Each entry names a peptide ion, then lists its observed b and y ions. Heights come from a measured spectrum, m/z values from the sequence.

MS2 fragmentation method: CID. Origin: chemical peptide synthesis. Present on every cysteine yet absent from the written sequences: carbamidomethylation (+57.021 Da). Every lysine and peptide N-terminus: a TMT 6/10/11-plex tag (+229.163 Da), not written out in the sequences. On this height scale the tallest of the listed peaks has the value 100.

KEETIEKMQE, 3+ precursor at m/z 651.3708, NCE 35
294.218 12 b1 2+
358.739 71 b2 2+
407.159 6 y3
423.260 88 b3 2+
473.784 76 b4 2+
530.326 71 b5 2+
554.299 6 y7 2+
587.428 41 b1
594.847 100 b6 2+
618.821 24 y8 2+
716.471 12 b2
764.417 71 y4
773.476 88 b7 2+
838.997 47 b8 2+
845.513 12 b3
893.460 71 y5
903.026 18 b9 2+
946.561 12 b4
1006.544 29 y6
1059.645 6 b5
1107.592 35 y7
1188.688 12 b6
1236.634 18 y8
1365.677 6 y9